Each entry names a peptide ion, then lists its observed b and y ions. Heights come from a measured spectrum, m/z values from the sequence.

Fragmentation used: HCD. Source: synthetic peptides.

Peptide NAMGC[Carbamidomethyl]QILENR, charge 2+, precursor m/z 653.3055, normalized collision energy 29
175.12 = 10% (y1), 186.09 = 37% (b2), 289.16 = 15% (y2), 317.13 = 25% (b3), 374.15 = 4% (b4), 418.20 = 21% (y3), 466.73 = 5% (y7(2+)), 531.29 = 40% (y4), 560.77 = 9% (y9(2+)), 644.37 = 20% (y5)
772.43 = 23% (y6), 888.41 = 5% (b8), 932.46 = 23% (y7), 989.48 = 100% (y8), 1120.52 = 42% (y9)

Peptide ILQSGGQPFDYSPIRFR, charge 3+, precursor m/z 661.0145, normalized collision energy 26
227.18 = 22% (b2), 355.23 = 10% (b3), 442.27 = 2% (b4), 469.76 = 9% (y7(2+)), 649.34 = 44% (y10(2+)), 684.37 = 1% (b7), 713.37 = 2% (y11(2+)), 741.88 = 11% (y12(2+)), 770.39 = 32% (y13(2+)), 813.90 = 100% (y14(2+))
877.93 = 84% (y15(2+)), 934.48 = 14% (y16(2+)), 938.52 = 7% (y7)

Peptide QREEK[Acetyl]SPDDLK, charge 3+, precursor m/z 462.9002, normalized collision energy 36
147.11 = 48% (y1), 260.20 = 64% (y2), 285.17 = 9% (b2), 294.16 = 17% (y5(2+)), 357.18 = 3% (b5(2+)), 375.22 = 24% (y3), 414.21 = 13% (b3), 490.25 = 23% (y4), 543.25 = 100% (b4), 587.30 = 75% (y5)
629.82 = 1% (y10(2+)), 674.34 = 27% (y6), 713.36 = 16% (b5), 800.39 = 6% (b6)

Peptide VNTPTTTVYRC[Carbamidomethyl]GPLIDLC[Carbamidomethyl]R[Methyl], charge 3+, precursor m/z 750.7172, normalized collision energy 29
189.13 = 2% (y1), 214.12 = 29% (b2), 315.17 = 12% (b3), 462.25 = 8% (y3), 577.28 = 3% (y4), 637.33 = 2% (y10(2+)), 690.36 = 3% (y5), 718.86 = 12% (y11(2+)), 768.39 = 9% (y12(2+)), 818.92 = 16% (y13(2+))
869.44 = 18% (y14(2+)), 919.97 = 20% (y15(2+)), 968.49 = 100% (y16(2+)), 1019.02 = 24% (y17(2+)), 1076.04 = 6% (y18(2+))